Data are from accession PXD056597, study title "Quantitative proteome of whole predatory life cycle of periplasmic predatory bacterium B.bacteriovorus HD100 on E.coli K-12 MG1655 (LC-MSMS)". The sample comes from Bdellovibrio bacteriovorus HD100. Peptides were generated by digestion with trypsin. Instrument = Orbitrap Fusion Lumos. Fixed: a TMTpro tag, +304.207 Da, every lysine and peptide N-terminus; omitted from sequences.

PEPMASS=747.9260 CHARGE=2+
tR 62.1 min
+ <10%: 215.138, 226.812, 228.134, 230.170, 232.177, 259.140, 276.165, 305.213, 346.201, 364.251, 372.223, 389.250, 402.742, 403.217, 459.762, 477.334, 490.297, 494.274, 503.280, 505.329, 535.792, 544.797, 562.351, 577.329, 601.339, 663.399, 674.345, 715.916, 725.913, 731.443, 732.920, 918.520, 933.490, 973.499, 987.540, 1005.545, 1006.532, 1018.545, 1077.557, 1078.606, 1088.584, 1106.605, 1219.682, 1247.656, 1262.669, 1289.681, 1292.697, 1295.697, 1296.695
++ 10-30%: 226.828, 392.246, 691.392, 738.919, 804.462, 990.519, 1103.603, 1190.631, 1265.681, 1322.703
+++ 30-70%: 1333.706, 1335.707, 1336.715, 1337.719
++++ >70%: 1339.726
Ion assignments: y2 +TR at 276.165, y3 +L at 389.250, y4 +T at 490.297, y5 +S at 577.329, y7 +LN at 804.462, y8 +E at 933.490, y9 +G at 990.519, y10 +L at 1103.603, b1 +S at 392.246, b2 +L at 505.329, b3 +G at 562.351, b4 +E at 691.392, b6 +LN at 918.520, b7 +S at 1005.545, b8 +T at 1106.605, b9 +L at 1219.682, y2-NH3 at 259.140, y3-NH3 at 372.223, y6-NH3 at 674.345, y9-NH3 at 973.499, b7-H2O at 987.540, b8-H2O at 1088.584, a1 at 364.251, a2 at 477.334, a4 at 663.399, a8 at 1078.606, parent-H2O 2+ at 738.919, int STLT at 403.217, intact tag at 305.213
Peptide matches:
1. SLGELNSTLTR [confident]
Theoretical neutral mass: 1493.8374 Da
From protein: Putative methyl accepting chemotaxis protein (Bd1340, Q6MNB9)
Location: 31-41
Neutral mass: 1493.837 Da
Order not shown by the fragments: L5-N6, T10-R11